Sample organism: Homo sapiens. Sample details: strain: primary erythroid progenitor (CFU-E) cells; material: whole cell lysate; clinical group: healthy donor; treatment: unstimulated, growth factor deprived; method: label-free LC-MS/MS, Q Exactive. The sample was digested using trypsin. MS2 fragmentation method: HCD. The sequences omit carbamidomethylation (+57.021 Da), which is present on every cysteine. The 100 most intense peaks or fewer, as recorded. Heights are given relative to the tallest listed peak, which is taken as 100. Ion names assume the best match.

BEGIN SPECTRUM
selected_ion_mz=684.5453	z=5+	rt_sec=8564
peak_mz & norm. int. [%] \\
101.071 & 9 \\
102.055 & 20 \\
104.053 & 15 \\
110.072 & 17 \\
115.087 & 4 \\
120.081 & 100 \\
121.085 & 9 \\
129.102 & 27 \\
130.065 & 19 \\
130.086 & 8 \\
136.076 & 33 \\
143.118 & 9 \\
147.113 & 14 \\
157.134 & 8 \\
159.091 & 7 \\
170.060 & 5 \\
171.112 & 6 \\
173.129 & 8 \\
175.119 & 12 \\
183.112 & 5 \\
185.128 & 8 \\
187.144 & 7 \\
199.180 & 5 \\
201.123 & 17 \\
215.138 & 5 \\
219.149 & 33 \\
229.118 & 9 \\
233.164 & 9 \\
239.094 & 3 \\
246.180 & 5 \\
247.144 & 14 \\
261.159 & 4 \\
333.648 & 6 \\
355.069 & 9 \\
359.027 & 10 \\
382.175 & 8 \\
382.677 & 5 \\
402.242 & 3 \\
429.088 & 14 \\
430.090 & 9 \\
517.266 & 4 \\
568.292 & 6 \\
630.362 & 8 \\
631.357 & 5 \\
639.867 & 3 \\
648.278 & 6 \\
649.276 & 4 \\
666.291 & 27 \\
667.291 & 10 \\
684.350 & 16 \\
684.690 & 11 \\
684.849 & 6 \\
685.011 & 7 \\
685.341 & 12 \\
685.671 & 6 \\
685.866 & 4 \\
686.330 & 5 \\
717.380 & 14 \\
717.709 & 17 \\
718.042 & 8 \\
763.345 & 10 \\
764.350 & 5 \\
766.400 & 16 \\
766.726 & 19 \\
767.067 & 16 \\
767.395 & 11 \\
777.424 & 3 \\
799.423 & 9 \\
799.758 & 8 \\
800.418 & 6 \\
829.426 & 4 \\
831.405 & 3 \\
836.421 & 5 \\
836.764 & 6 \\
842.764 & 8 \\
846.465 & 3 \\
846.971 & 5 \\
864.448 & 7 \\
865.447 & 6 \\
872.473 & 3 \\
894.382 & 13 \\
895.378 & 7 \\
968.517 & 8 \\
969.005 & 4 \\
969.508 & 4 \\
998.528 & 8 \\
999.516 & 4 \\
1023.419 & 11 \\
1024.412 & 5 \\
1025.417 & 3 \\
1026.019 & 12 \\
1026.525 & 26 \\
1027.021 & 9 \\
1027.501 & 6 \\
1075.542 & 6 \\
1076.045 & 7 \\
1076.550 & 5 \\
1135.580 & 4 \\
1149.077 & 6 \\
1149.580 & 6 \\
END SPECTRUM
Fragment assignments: 147.113 -> y1+ +K, 246.180 -> y2+ +V, 998.528 -> y8+, 1135.580 -> y9+ +H, 568.292 -> y9++, 846.465 -> y14++, 968.517 -> y16++ +DE, 1026.019 -> y17++ +D, 1075.542 -> y18++ +V, 717.380 -> y18+++, 1149.077 -> y19++ +F, 766.400 -> y19+++, 799.423 -> y20+++ +V, 666.291 -> b5+, 333.648 -> b5++, 763.345 -> b6+ +P, 382.175 -> b6++, 894.382 -> b7+ +M, 1023.419 -> b8+ +E, 129.102 -> y1-H2O+, 130.086 -> y1-NH3+, 648.278 -> b5-H2O+, 143.118 -> int. GL-CO, 171.112 -> int. GL, 187.144 -> int. LT-CO, 201.123 -> int. EV-CO, 215.138 -> int. LT, 219.149 -> int. VF-CO, 229.118 -> int. EV, 247.144 -> int. VF, 101.071 -> immonium Q, 102.055 -> immonium E, 104.053 -> immonium M, 110.072 -> immonium H, 120.081 -> immonium F, 136.076 -> immonium Y, 121.085 -> immonium F iso1, 382.677 -> b6++ iso1, 649.276 -> b5-H2O+ iso1, 667.291 -> b5+ iso1, 717.709 -> y18+++ iso1, 718.042 -> y18+++ iso2, 764.350 -> b6+ iso1, 799.758 -> y20+++ iso1, 846.971 -> y14++ iso1, 895.378 -> b7+ iso1, 1026.525 -> y17++ iso1, 1027.021 -> y17++ iso2, 1076.045 -> y18++ iso1, 1076.550 -> y18++ iso2, 1149.580 -> y19++ iso1
Assignment: KFM[Oxidation]QDPMEVFVDDETKLTLHGLQQYYVK [90%]
Modifications: oxidation on M3
Molecular formula: C155H236N36O47S2
Mass error: +8.1 ppm
Bond coverage: 13 of 27
Source protein: ATP-dependent RNA helicase DDX39A (DDX39A, O00148)
Organism: Homo sapiens
Residues the ladder does not order: K1-D5, D13-E14, T15-L19, G21-Y26